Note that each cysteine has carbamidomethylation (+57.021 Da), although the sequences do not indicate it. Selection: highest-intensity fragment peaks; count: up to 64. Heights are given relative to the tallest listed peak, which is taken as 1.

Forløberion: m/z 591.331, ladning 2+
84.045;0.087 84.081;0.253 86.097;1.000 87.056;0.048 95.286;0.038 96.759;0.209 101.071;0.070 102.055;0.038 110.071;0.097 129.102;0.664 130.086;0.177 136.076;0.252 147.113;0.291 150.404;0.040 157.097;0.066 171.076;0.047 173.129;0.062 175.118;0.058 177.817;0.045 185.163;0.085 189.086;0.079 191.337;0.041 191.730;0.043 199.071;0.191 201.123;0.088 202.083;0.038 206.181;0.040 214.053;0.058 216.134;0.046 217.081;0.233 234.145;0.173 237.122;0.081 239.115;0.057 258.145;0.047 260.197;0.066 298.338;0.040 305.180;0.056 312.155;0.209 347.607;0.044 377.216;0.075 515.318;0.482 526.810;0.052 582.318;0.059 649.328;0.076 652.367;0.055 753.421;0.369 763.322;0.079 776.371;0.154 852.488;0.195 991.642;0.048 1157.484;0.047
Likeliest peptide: ESIVTHPLASK [99%]
Mods: none; Calculated mass: 1180.6452 Da; Explained intensity: 74%; Backbone bonds with an ion: 9 of 10; Neutral mass: 1180.647 Da
Ion assignments:
- immonium E-H2O, 84.05
- immonium K-NH3, 84.08
- immonium L/I, 86.10
- a1, 102.06
- immonium H, 110.07
- y1-H2O, 129.10
- y1-NH3, 130.09
- y1, 147.11
- int SI-CO, 173.13
- a2, 189.09
- b2-H2O, 199.07
- int SI, 201.12
- y2-H2O, 216.13
- b2, 217.08
- y2, 234.15
- int TH, 239.12
- y3, 305.18
- b3-H2O, 312.16
- y7^2+, 377.22
- y5, 515.32
- y10^2+, 526.81
- prec-H2O^2+, 582.32
- b6-H2O, 649.33
- y6, 652.37
- y7, 753.42
- y8, 852.49

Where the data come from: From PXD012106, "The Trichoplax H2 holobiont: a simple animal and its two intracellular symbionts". Species: Trichoplax sp. H2. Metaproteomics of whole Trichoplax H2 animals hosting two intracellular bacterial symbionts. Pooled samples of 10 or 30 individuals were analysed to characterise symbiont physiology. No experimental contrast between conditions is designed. Conditions of this sample: material: whole animals. Proteins were cut into peptides with trypsin. Spectra from Q Exactive, fragmentation method HCD.